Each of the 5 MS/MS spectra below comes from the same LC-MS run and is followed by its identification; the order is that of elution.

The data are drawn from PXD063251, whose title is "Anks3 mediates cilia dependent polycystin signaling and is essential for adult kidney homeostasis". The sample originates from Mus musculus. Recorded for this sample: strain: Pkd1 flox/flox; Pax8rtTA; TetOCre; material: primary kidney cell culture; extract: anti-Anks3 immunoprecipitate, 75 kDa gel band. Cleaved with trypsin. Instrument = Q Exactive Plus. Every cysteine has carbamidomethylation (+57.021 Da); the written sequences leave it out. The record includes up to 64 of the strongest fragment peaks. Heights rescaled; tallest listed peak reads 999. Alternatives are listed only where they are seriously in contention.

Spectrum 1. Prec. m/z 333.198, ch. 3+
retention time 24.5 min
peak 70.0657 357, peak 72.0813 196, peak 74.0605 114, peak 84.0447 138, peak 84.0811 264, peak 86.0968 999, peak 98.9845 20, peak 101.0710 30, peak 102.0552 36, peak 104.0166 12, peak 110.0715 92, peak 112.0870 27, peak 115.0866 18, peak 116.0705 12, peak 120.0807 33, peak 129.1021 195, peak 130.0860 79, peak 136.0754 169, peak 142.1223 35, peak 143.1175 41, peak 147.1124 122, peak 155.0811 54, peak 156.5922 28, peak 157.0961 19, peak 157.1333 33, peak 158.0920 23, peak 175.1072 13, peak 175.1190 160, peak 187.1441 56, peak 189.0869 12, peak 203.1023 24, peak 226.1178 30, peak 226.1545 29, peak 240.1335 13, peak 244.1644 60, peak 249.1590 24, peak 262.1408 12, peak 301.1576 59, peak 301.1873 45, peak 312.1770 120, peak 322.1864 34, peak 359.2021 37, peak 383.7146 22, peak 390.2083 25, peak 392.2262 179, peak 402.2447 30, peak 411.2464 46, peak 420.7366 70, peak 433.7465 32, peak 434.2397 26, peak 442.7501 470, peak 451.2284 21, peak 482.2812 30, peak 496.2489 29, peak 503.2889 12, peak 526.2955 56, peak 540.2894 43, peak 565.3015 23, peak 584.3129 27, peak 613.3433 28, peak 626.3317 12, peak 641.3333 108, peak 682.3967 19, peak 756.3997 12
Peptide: ITTRPQGPK
Confidence in the match: 99%
Next best: nothing close
Mods: none | Species: Mus musculus
Peaks accounted for:
peak 70.0657 357 immonium P, peak 72.0813 196 n/a, peak 74.0605 114 y1²⁺, peak 84.0447 138 immonium Q-NH3, peak 84.0811 264 immonium K-NH3, peak 86.0968 999 immonium L/I, peak 98.9845 20 n/a, peak 101.0710 30 immonium Q, peak 102.0552 36 n/a, peak 104.0166 12 n/a, peak 110.0715 92 n/a, peak 112.0870 27 immonium R-NH3, peak 115.0866 18 n/a, peak 116.0705 12 n/a, peak 120.0807 33 n/a, peak 129.1021 195 y1-H2O, peak 130.0860 79 y1-NH3, peak 136.0754 169 n/a, peak 142.1223 35 n/a, peak 143.1175 41 n/a, peak 147.1124 122 y1, peak 155.0811 54 GP internal, peak 156.5922 28 n/a, peak 157.0961 19 n/a, peak 157.1333 33 n/a, peak 158.0920 23 n/a, peak 175.1072 13 TT-CO internal, peak 175.1190 160 n/a, peak 187.1441 56 a2, peak 189.0869 12 n/a, peak 203.1023 24 TT internal, peak 226.1178 30 PQ internal, peak 226.1545 29 y2-H2O, peak 240.1335 13 n/a, peak 244.1644 60 y2, peak 249.1590 24 n/a, peak 262.1408 12 n/a, peak 301.1576 59 n/a, peak 301.1873 45 y3, peak 312.1770 120 n/a, peak 322.1864 34 n/a, peak 359.2021 37 TTR internal, peak 383.7146 22 y7-NH3²⁺, peak 390.2083 25 n/a, peak 392.2262 179 y7²⁺, peak 402.2447 30 n/a, peak 411.2464 46 n/a, peak 420.7366 70 n/a, peak 433.7465 32 y8-H2O²⁺, peak 434.2397 26 y8-NH3²⁺, peak 442.7501 470 y8²⁺, peak 451.2284 21 n/a, peak 482.2812 30 n/a, peak 496.2489 29 n/a, peak 503.2889 12 n/a, peak 526.2955 56 y5, peak 540.2894 43 n/a, peak 565.3015 23 n/a, peak 584.3129 27 n/a, peak 613.3433 28 n/a, peak 626.3317 12 n/a, peak 641.3333 108 n/a, peak 682.3967 19 y6, peak 756.3997 12 n/a

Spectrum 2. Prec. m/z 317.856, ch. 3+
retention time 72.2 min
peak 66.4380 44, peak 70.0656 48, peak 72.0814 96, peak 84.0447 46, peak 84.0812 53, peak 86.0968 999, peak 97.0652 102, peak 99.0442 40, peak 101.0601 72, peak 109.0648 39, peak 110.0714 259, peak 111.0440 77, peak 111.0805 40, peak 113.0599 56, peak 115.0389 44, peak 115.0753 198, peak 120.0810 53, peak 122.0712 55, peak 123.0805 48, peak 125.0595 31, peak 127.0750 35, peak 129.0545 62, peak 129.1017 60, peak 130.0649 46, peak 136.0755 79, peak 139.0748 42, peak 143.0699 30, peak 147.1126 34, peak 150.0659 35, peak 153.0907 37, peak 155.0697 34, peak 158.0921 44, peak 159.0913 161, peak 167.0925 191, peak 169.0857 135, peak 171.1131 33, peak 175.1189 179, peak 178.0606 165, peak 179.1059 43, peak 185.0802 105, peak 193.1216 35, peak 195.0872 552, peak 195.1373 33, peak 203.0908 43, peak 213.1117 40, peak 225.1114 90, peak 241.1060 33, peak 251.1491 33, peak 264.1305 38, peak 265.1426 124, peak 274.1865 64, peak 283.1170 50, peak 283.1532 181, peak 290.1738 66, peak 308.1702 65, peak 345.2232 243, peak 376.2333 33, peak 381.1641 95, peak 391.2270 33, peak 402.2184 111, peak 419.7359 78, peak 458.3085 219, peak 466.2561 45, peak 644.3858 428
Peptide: LGHWLAVR
Confidence in the match: 99%
Next best: nothing close
Mods: none | Species: Mus musculus
Peaks accounted for:
peak 66.4380 44 n/a, peak 70.0656 48 n/a, peak 72.0814 96 immonium V, peak 84.0447 46 n/a, peak 84.0812 53 n/a, peak 86.0968 999 immonium L/I, peak 97.0652 102 n/a, peak 99.0442 40 n/a, peak 101.0601 72 n/a, peak 109.0648 39 n/a, peak 110.0714 259 immonium H, peak 111.0440 77 n/a, peak 111.0805 40 n/a, peak 113.0599 56 n/a, peak 115.0389 44 n/a, peak 115.0753 198 n/a, peak 120.0810 53 n/a, peak 122.0712 55 n/a, peak 123.0805 48 n/a, peak 125.0595 31 n/a, peak 127.0750 35 n/a, peak 129.0545 62 n/a, peak 129.1017 60 n/a, peak 130.0649 46 n/a, peak 136.0755 79 n/a, peak 139.0748 42 n/a, peak 143.0699 30 n/a, peak 147.1126 34 n/a, peak 150.0659 35 n/a, peak 153.0907 37 n/a, peak 155.0697 34 n/a, peak 158.0921 44 y1-NH3, peak 159.0913 161 immonium W, peak 167.0925 191 GH-CO internal, peak 169.0857 135 n/a, peak 171.1131 33 b2, peak 175.1189 179 y1, peak 178.0606 165 n/a, peak 179.1059 43 n/a, peak 185.0802 105 n/a, peak 193.1216 35 n/a, peak 195.0872 552 GH internal, peak 195.1373 33 n/a, peak 203.0908 43 n/a, peak 213.1117 40 n/a, peak 225.1114 90 n/a, peak 241.1060 33 n/a, peak 251.1491 33 n/a, peak 264.1305 38 n/a, peak 265.1426 124 n/a, peak 274.1865 64 y2, peak 283.1170 50 n/a, peak 283.1532 181 n/a, peak 290.1738 66 n/a, peak 308.1702 65 b3, peak 345.2232 243 y3, peak 376.2333 33 n/a, peak 381.1641 95 GHW internal, peak 391.2270 33 y6²⁺, peak 402.2184 111 n/a, peak 419.7359 78 y7²⁺, peak 458.3085 219 y4, peak 466.2561 45 n/a, peak 644.3858 428 y5

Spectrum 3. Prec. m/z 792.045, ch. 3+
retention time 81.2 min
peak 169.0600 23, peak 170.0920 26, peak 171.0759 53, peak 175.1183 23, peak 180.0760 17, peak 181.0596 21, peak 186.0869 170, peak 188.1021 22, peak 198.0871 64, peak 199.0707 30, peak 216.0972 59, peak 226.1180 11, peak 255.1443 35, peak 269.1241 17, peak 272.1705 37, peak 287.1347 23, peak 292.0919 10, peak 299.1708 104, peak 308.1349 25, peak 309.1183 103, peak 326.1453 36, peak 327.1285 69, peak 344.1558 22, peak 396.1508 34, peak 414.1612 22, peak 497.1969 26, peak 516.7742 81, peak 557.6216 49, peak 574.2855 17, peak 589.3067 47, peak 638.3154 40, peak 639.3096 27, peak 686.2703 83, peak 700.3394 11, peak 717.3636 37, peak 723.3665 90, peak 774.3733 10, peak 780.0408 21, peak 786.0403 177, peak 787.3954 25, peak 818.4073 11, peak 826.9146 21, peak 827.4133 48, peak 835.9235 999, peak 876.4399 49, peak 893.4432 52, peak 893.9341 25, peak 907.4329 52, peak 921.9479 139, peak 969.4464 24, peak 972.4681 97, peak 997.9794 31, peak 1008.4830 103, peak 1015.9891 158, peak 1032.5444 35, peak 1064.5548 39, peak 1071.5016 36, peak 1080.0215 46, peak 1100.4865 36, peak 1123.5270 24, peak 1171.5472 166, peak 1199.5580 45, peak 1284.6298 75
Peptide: QSQSTGDPQGLQDRPSCFIPR
Confidence in the match: 99%
Next best: nothing close
Mods: only the fixed ones | Species: Mus musculus
Peaks accounted for:
peak 169.0600 23 n/a, peak 170.0920 26 n/a, peak 171.0759 53 n/a, peak 175.1183 23 y1, peak 180.0760 17 n/a, peak 181.0596 21 n/a, peak 186.0869 170 QG internal, peak 188.1021 22 a2, peak 198.0871 64 b2-H2O, peak 199.0707 30 b2-NH3, peak 216.0972 59 b2, peak 226.1180 11 PQ internal, peak 255.1443 35 y2-NH3, peak 269.1241 17 n/a, peak 272.1705 37 y2, peak 287.1347 23 n/a, peak 292.0919 10 n/a, peak 299.1708 104 QGL internal, peak 308.1349 25 n/a, peak 309.1183 103 n/a, peak 326.1453 36 b3-H2O, peak 327.1285 69 b3-NH3, peak 344.1558 22 b3, peak 396.1508 34 n/a, peak 414.1612 22 b4-NH3, peak 497.1969 26 n/a, peak 516.7742 81 y8²⁺, peak 557.6216 49 n/a, peak 574.2855 17 y9²⁺, peak 589.3067 47 n/a, peak 638.3154 40 y10²⁺, peak 639.3096 27 PQGLQD internal, peak 686.2703 83 b7-H2O, peak 700.3394 11 n/a, peak 717.3636 37 n/a, peak 723.3665 90 y12²⁺, peak 774.3733 10 n/a, peak 780.0408 21 n/a, peak 786.0403 177 p-H2O³⁺, peak 787.3954 25 y13²⁺, peak 818.4073 11 n/a, peak 826.9146 21 y14-H2O²⁺, peak 827.4133 48 y14-NH3²⁺, peak 835.9235 999 y14²⁺, peak 876.4399 49 y7, peak 893.4432 52 y15²⁺, peak 893.9341 25 n/a, peak 907.4329 52 n/a, peak 921.9479 139 y16²⁺, peak 969.4464 24 n/a, peak 972.4681 97 y17²⁺, peak 997.9794 31 n/a, peak 1008.4830 103 n/a, peak 1015.9891 158 y18²⁺, peak 1032.5444 35 y8, peak 1064.5548 39 n/a, peak 1071.5016 36 y19-NH3²⁺, peak 1080.0215 46 y19²⁺, peak 1100.4865 36 n/a, peak 1123.5270 24 y20²⁺, peak 1171.5472 166 n/a, peak 1199.5580 45 n/a, peak 1284.6298 75 n/a
Probably co-isolated: ATNVVMNYSEIESK, charge 2, m/z 792.88; its peaks: 287.1347 is b3 | 969.4464 is y8 | 1100.4865 is y9 | 1199.5580 is y10

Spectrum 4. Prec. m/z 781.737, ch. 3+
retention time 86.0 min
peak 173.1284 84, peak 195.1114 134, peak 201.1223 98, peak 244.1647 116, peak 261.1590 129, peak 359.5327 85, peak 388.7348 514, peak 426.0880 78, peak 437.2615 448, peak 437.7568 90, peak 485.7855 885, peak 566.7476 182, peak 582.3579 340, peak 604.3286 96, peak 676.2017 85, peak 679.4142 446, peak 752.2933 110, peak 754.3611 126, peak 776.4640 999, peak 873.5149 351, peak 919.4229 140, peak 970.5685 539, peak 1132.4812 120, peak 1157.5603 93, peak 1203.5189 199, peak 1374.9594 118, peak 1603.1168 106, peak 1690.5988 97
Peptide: SSGGSGSGGLAEGAGAVAPPPPPPQIK
Confidence in the match: 90%
Next best: nothing close
Mods: none | Species: Mus musculus
Peaks accounted for:
peak 173.1284 84 n/a, peak 195.1114 134 PP internal, peak 201.1223 98 n/a, peak 244.1647 116 n/a, peak 261.1590 129 n/a, peak 359.5327 85 n/a, peak 388.7348 514 y7²⁺, peak 426.0880 78 n/a, peak 437.2615 448 y8²⁺, peak 437.7568 90 n/a, peak 485.7855 885 y9²⁺, peak 566.7476 182 n/a, peak 582.3579 340 y5, peak 604.3286 96 n/a, peak 676.2017 85 n/a, peak 679.4142 446 y6, peak 752.2933 110 n/a, peak 754.3611 126 n/a, peak 776.4640 999 y7, peak 873.5149 351 y8, peak 919.4229 140 n/a, peak 970.5685 539 y9, peak 1132.4812 120 b15, peak 1157.5603 93 n/a, peak 1203.5189 199 b16, peak 1374.9594 118 n/a, peak 1603.1168 106 n/a, peak 1690.5988 97 n/a

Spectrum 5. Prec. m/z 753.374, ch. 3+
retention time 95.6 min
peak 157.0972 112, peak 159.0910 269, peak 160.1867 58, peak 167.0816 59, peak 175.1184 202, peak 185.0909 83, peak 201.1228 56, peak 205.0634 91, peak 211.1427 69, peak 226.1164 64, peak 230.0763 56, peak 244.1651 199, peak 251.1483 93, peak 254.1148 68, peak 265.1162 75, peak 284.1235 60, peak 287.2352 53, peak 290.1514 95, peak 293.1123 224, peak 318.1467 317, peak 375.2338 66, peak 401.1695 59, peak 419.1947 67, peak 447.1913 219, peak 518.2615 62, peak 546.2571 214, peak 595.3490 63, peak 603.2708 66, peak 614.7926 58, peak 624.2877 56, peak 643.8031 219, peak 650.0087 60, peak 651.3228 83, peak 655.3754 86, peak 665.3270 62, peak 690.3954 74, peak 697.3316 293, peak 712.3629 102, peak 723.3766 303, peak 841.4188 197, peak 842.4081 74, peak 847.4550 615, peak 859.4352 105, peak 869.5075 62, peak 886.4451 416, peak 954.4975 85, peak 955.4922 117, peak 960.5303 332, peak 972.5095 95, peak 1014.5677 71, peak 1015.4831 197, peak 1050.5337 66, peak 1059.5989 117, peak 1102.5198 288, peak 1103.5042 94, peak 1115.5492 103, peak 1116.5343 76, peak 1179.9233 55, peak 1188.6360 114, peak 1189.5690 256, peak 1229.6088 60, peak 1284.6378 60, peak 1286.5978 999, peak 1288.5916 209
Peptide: QKPSEAAFLPSSEYGQYTVR
Confidence in the match: 99%
Next best: nothing close
Mods: none | Species: Mus musculus
Peaks accounted for:
peak 157.0972 112 PS-CO internal, peak 159.0910 269 n/a, peak 160.1867 58 n/a, peak 167.0816 59 PS-H2O internal, peak 175.1184 202 y1, peak 185.0909 83 PS internal, peak 201.1228 56 TV internal, peak 205.0634 91 n/a, peak 211.1427 69 LP internal, peak 226.1164 64 n/a, peak 230.0763 56 n/a, peak 244.1651 199 n/a, peak 251.1483 93 n/a, peak 254.1148 68 n/a, peak 265.1162 75 YT internal, peak 284.1235 60 n/a, peak 287.2352 53 n/a, peak 290.1514 95 AAF internal, peak 293.1123 224 EY internal, peak 318.1467 317 n/a, peak 375.2338 66 y3, peak 401.1695 59 n/a, peak 419.1947 67 EAAF internal, peak 447.1913 219 n/a, peak 518.2615 62 n/a, peak 546.2571 214 n/a, peak 595.3490 63 n/a, peak 603.2708 66 n/a, peak 614.7926 58 n/a, peak 624.2877 56 n/a, peak 643.8031 219 y11²⁺, peak 650.0087 60 n/a, peak 651.3228 83 n/a, peak 655.3754 86 n/a, peak 665.3270 62 n/a, peak 690.3954 74 n/a, peak 697.3316 293 n/a, peak 712.3629 102 b7, peak 723.3766 303 y6, peak 841.4188 197 b8-H2O, peak 842.4081 74 b8-NH3, peak 847.4550 615 n/a, peak 859.4352 105 b8, peak 869.5075 62 n/a, peak 886.4451 416 y7, peak 954.4975 85 b9-H2O, peak 955.4922 117 b9-NH3, peak 960.5303 332 n/a, peak 972.5095 95 b9, peak 1014.5677 71 n/a, peak 1015.4831 197 y8, peak 1050.5337 66 n/a, peak 1059.5989 117 n/a, peak 1102.5198 288 y9, peak 1103.5042 94 n/a, peak 1115.5492 103 n/a, peak 1116.5343 76 n/a, peak 1179.9233 55 n/a, peak 1188.6360 114 n/a, peak 1189.5690 256 n/a, peak 1229.6088 60 n/a, peak 1284.6378 60 n/a, peak 1286.5978 999 y11, peak 1288.5916 209 n/a